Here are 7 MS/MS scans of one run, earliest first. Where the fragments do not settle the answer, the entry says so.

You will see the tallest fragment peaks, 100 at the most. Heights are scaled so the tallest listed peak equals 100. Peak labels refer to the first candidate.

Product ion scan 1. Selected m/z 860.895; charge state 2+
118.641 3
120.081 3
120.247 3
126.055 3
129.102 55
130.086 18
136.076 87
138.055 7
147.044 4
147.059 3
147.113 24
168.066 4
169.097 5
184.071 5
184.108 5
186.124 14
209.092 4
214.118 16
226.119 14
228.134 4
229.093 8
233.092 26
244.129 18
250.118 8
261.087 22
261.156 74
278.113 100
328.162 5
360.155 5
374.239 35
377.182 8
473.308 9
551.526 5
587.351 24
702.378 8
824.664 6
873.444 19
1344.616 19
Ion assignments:
m/z 129.102: y1-H2O
m/z 130.086: y1-NH3
m/z 136.076: imm Y
m/z 147.113: y1
m/z 186.124: int. NV-CO
m/z 214.118: int. NV
m/z 228.134: int. IN
m/z 229.093: int. NN
m/z 244.129: y2-NH3
m/z 250.118: a2
m/z 261.087: b2-NH3
m/z 261.156: y2
m/z 278.113: b2
m/z 328.162: int. NVN
m/z 360.155: b3-NH3
m/z 374.239: y3
m/z 377.182: b3
m/z 473.308: y4
m/z 587.351: y5
m/z 702.378: y6
m/z 873.444: y8
m/z 1344.616: y12
Interpretation: YNVNNNEGNN(deam)NVINK
Match confidence: high
Runners-up: YNVNNNEGNNN(deam)VINK [very low]
The site of the modification is ambiguous.
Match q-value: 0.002; From protein: Uncharacterized protein (PF3D7_0611800, C6KSW2); Organism: Plasmodium falciparum; Measured neutral mass: 1719.775 Da

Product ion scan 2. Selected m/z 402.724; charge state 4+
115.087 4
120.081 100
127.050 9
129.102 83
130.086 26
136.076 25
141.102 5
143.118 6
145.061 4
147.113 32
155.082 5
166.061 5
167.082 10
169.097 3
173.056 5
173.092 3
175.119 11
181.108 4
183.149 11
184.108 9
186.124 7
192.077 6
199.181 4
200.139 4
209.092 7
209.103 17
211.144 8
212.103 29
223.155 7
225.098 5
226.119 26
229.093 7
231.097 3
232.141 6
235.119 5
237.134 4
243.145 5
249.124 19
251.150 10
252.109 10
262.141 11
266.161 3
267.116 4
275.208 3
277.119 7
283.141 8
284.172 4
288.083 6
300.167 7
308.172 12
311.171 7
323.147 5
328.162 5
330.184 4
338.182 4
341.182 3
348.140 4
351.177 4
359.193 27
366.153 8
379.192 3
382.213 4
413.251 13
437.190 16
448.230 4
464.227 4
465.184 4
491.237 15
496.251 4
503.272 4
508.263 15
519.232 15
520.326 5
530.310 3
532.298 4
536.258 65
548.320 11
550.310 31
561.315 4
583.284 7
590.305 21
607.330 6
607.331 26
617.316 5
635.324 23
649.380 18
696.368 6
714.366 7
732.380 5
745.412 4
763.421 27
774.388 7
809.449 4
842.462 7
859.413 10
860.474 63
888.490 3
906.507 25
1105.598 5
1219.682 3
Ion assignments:
m/z 129.102: y1-H2O
m/z 130.086: y1-NH3
m/z 143.118: a2
m/z 147.113: y1
m/z 184.108: y4+++
m/z 283.141: y2-NH3
m/z 300.167: y2
m/z 308.172: b3
m/z 311.171: int. PNV
m/z 323.147: int. AHN
m/z 328.162: int. NNV
m/z 351.177: int. NVH
m/z 366.153: int. HNN
m/z 382.213: y6++
m/z 413.251: y3
m/z 437.190: int. AHNN
m/z 448.230: int. PNVH
m/z 503.272: int. VHLH(ox)
m/z 508.263: a5
m/z 519.232: b5-NH3
m/z 532.298: y4-H2O
m/z 536.258: b5
m/z 550.310: y4
m/z 561.315: int. PNVHL
m/z 607.331: a6
m/z 617.316: b6-H2O
m/z 635.324: b6
m/z 649.380: y5
m/z 714.366: int. PNVHLH(ox)
m/z 763.421: y6
m/z 860.474: y7
Interpretation: VAHNNVLPNVHLH(ox)K
Match confidence: moderate
Runners-up: VAHNNVLPNVH(ox)LHK [very low]
The site of the modification is ambiguous.
Measured neutral mass: 1606.867 Da

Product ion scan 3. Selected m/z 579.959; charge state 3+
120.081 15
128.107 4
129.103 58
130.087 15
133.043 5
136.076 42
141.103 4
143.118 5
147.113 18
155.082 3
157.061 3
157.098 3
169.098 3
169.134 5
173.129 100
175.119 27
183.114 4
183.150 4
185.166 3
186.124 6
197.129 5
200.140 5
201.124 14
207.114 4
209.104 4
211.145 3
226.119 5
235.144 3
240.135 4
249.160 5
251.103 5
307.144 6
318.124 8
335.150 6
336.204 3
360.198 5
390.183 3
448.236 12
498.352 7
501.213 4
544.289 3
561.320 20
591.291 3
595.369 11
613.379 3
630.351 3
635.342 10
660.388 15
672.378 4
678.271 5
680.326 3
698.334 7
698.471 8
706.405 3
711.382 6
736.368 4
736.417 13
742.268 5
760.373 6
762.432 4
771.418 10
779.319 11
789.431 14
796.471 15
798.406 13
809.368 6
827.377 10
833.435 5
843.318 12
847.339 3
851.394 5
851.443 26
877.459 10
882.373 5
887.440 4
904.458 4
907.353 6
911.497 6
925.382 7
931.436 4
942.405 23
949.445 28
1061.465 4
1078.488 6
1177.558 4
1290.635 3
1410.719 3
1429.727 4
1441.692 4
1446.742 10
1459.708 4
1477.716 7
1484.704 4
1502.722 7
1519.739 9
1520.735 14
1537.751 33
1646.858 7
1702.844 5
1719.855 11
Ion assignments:
m/z 133.043: imm C(cam)
m/z 169.134: int. PV-CO
m/z 173.129: a2
m/z 175.119: y1
m/z 183.114: b2-H2O
m/z 183.150: int. LP-CO
m/z 197.129: int. PV
m/z 201.124: b2
m/z 211.145: int. LP
m/z 318.124: y2-NH3
m/z 335.150: y2
m/z 448.236: y3
m/z 544.289: y4-NH3
m/z 561.320: y4
m/z 660.388: y5
m/z 760.373: y12-H2O++
m/z 771.418: y6-H2O
m/z 789.431: y6
m/z 796.471: b7
m/z 925.382: y7-NH3
m/z 931.436: b8-H2O
m/z 942.405: y7
m/z 949.445: b8
m/z 1061.465: b9-NH3
m/z 1078.488: b9
m/z 1177.558: b10
m/z 1290.635: b11
m/z 1519.739: y12-H2O
m/z 1520.735: y12-NH3
m/z 1537.751: y12
Interpretation: SLPVRKDDEVLIC(cam)R and a calcium ion in place of two protons (+37.947 Da), position not fixed by the fragments
Match confidence: high
From protein: 60S ribosomal protein L26, putative (PF3D7_0312800, O77364); Organism: Plasmodium falciparum; Measured neutral mass: 1736.855 Da

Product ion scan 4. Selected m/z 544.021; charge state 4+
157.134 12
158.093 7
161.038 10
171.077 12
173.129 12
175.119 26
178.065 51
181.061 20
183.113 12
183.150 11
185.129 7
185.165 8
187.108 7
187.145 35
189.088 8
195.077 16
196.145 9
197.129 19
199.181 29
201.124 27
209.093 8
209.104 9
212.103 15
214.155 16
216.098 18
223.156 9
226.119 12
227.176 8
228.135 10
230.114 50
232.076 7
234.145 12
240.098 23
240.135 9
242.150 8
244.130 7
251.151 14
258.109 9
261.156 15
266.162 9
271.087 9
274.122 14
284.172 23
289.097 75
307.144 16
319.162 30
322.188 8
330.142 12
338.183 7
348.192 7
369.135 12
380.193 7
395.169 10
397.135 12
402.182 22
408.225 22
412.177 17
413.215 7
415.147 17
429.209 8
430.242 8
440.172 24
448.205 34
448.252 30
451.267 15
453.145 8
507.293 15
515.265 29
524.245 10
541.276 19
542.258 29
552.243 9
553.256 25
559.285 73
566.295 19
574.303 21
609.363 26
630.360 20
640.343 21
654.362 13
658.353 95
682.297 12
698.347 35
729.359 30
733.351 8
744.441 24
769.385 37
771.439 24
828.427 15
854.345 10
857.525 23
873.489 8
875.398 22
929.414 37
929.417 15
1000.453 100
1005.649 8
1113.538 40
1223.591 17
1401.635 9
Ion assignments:
m/z 244.130: y2-H2O
m/z 319.162: y3
m/z 322.188: int. AHI
m/z 330.142: int. NSQ
m/z 369.135: int. C(cam)AH
m/z 380.193: int. HIE
m/z 402.182: int. IC(cam)Q
m/z 413.215: b4-H2O
m/z 429.209: int. NSQV
m/z 440.172: int. AC(cam)AH
m/z 448.205: y4
m/z 515.265: int. IC(cam)QI
m/z 541.276: b5-H2O
m/z 542.258: b5-NH3
m/z 559.285: b5
m/z 630.360: a6
m/z 640.343: b6-H2O
m/z 658.353: b6
m/z 698.347: y6
m/z 769.385: y7
m/z 771.439: b7
m/z 929.414: y8
m/z 1000.453: y9
m/z 1113.538: y10
m/z 1223.591: y11-H2O
m/z 1401.635: y12
Interpretation: KTNSQVIC(cam)QIAC(cam)AHIEGDK at M+1
Match confidence: very high
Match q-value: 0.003; From protein: 60S ribosomal protein L5, putative (PF3D7_1424100, Q8ILL3); Organism: Plasmodium falciparum; Measured neutral mass: 2172.055 Da (M+1 peak)

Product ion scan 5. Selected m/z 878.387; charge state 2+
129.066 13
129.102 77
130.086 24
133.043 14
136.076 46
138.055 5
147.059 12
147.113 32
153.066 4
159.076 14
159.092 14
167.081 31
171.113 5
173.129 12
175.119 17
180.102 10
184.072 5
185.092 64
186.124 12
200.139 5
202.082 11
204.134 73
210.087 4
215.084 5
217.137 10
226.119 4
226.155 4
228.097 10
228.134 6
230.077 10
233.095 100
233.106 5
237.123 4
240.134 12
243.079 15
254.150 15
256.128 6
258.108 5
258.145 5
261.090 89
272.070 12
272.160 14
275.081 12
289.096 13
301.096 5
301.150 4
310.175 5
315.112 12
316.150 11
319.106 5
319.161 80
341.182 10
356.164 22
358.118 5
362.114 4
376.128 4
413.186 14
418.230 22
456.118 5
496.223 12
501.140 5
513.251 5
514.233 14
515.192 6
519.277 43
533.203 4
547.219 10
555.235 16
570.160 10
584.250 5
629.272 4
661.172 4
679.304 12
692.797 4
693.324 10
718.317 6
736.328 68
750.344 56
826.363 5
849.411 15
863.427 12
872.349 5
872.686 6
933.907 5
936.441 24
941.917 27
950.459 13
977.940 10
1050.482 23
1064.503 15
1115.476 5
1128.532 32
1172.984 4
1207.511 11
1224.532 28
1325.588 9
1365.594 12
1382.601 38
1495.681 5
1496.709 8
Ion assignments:
m/z 129.102: y1-H2O
m/z 130.086: y1-NH3
m/z 133.043: imm C(cam)
m/z 147.113: y1
m/z 159.076: int. GT
m/z 171.113: int. LG
m/z 184.072: int. NS-H2O
m/z 186.124: y2-H2O
m/z 202.082: int. NS
m/z 204.134: y2
m/z 233.095: a2
m/z 240.134: int. SIG-H2O
m/z 243.079: b2-H2O
m/z 254.150: int. LGT-H2O
m/z 258.145: int. SIG
m/z 261.090: b2
m/z 272.160: int. LGT
m/z 289.096: int. C(pam)N
m/z 301.096: int. GC(cam)T-H2O
m/z 301.150: y3-H2O
m/z 316.150: int. TVD
m/z 319.106: int. GC(cam)T
m/z 319.161: y3
m/z 356.164: b3-H2O
m/z 358.118: int. C(pam)NS-H2O
m/z 376.128: int. C(pam)NS
m/z 413.186: b4-H2O
m/z 418.230: y4
m/z 514.233: b5-H2O
m/z 519.277: y5
m/z 679.304: y6
m/z 718.317: y7-H2O
m/z 736.328: y7
m/z 849.411: y8
m/z 936.441: y9
m/z 1050.482: y10
m/z 1207.511: y11-NH3
m/z 1224.532: y11
m/z 1325.588: y12
m/z 1382.601: y13
m/z 1495.681: y14
Interpretation: EMLGTC(pam)NSIGC(cam)TVDGK
Match confidence: high
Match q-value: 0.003; From protein: 60S ribosomal protein L12, putative (PF3D7_0517000, Q8I3T8); Organism: Plasmodium falciparum; Measured neutral mass: 1754.759 Da

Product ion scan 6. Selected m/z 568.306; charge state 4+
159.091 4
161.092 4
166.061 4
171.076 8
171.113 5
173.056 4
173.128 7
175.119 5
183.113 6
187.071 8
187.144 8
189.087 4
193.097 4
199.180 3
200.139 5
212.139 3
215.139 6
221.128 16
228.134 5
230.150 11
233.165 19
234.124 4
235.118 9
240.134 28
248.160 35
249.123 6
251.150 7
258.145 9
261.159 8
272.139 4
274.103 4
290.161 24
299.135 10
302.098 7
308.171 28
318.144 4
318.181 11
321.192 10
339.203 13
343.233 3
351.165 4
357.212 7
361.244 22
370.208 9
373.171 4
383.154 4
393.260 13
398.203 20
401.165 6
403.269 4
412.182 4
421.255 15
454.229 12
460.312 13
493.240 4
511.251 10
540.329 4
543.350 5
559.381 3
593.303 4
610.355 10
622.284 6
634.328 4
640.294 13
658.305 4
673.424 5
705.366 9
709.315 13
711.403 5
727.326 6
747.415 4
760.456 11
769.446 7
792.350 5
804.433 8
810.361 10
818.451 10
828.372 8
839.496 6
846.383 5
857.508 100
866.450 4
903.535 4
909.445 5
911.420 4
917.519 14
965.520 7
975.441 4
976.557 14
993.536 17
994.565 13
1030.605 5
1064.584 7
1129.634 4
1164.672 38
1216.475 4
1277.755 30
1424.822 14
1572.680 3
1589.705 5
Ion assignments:
m/z 161.092: int. ST-CO
m/z 171.076: int. ST-H2O
m/z 171.113: int. IG
m/z 173.056: int. N(deam)G
m/z 187.071: int. GE
m/z 187.144: int. LT-CO
m/z 189.087: int. ST
m/z 215.139: int. LT
m/z 221.128: int. TF-CO
m/z 230.150: a2
m/z 233.165: int. FI-CO
m/z 235.118: int. HP
m/z 240.134: b2-H2O
m/z 248.160: y2
m/z 249.123: int. TF
m/z 251.150: int. IH
m/z 258.145: b2
m/z 261.159: int. FI
m/z 274.103: int. GES
m/z 299.135: int. PSN
m/z 302.098: int. N(deam)GE
m/z 308.171: int. GIH
m/z 318.181: int. FIG
m/z 339.203: b3-H2O
m/z 343.233: y3-H2O
m/z 357.212: b3
m/z 361.244: y3
m/z 373.171: b7++
m/z 398.203: int. PSNV
m/z 401.165: int. VN(deam)GE
m/z 421.255: int. IGIH
m/z 454.229: b4-H2O
m/z 460.312: y4
m/z 511.251: b5-H2O
m/z 559.381: y5
m/z 610.355: int. PSNVVL
m/z 640.294: b6-H2O
m/z 658.305: b6
m/z 673.424: y6
m/z 727.326: b7-H2O
m/z 760.456: y7
m/z 828.372: b8-H2O
m/z 839.496: y8-H2O
m/z 846.383: b8
m/z 857.508: y8
m/z 975.441: b9-H2O
m/z 976.557: y9-H2O
m/z 994.565: y9
m/z 1164.672: y11
m/z 1277.755: y12
m/z 1424.822: y13
Interpretation: EKVN(deam)GESTFIGIHPSNVVLTK
Match confidence: very high
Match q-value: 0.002; From protein: 60S ribosomal protein L26, putative (PF3D7_0312800, O77364); Organism: Plasmodium falciparum; Measured neutral mass: 2269.195 Da

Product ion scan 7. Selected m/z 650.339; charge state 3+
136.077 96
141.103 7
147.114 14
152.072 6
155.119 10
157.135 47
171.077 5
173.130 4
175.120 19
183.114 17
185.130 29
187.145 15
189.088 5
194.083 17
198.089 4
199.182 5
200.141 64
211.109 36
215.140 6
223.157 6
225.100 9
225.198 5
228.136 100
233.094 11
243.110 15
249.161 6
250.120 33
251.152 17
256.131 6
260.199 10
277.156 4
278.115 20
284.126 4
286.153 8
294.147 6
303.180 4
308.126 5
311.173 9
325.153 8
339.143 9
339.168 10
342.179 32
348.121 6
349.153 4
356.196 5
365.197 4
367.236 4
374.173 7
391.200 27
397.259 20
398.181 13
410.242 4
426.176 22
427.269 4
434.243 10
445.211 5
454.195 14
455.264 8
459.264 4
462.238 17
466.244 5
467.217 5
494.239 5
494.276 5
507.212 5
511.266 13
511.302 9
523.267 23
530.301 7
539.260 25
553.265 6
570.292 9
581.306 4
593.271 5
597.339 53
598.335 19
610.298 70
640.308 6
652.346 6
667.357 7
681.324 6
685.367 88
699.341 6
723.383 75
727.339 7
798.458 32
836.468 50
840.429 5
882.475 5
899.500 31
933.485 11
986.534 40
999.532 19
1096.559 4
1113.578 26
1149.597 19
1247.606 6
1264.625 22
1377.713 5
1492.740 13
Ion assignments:
m/z 136.077: imm Y
m/z 147.114: y1
m/z 171.077: int. ST-H2O
m/z 187.145: int. TI-CO
m/z 189.088: int. ST
m/z 200.141: a2
m/z 211.109: b2-NH3
m/z 215.140: int. TI
m/z 223.157: int. HL-CO
m/z 228.136: b2
m/z 243.110: int. QN
m/z 251.152: int. HL
m/z 260.199: y2
m/z 325.153: b3-NH3
m/z 339.143: int. SNH
m/z 342.179: b3
m/z 356.196: int. QNI
m/z 365.197: int. NHL
m/z 397.259: y3
m/z 426.176: int. SSNH
m/z 427.269: a4
m/z 455.264: b4
m/z 494.276: y4-NH3
m/z 507.212: int. DLDY
m/z 511.302: y4
m/z 553.265: b5-NH3
m/z 570.292: b5
m/z 581.306: y5-NH3
m/z 598.335: y5
m/z 667.357: y6-H2O
m/z 685.367: y6
m/z 798.458: y7
m/z 882.475: y8-NH3
m/z 899.500: y8
m/z 986.534: y9
m/z 1149.597: y10
m/z 1247.606: y11-NH3
m/z 1264.625: y11
m/z 1377.713: y12
m/z 1492.740: y13
Interpretation: VQNIDLDYSTISSNHLK at M+2
Match confidence: high
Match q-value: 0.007; From protein: ABC transporter I family member 1, putative (PF3D7_0319700, O97278); Organism: Plasmodium falciparum; Measured neutral mass: 1947.995 Da (M+2 peak)

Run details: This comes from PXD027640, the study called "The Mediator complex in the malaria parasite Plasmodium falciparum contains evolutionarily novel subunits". Source species: Plasmodium falciparum 3D7. The study asks whether Plasmodium falciparum has a Mediator complex. It identifies interaction partners of the conserved Mediator subunit PfMed31 by co-immunoprecipitation of HA-tagged PfMed31 from parasites, followed by mass spectrometry. Only one pull-down run is deposited. Sample conditions: strain: 3D7; genotype: PfMed31 HA-tagged; treatment: bait: PfMed31-HA. The proteins had been digested by trypsin. The mass spectrometer was Q Exactive.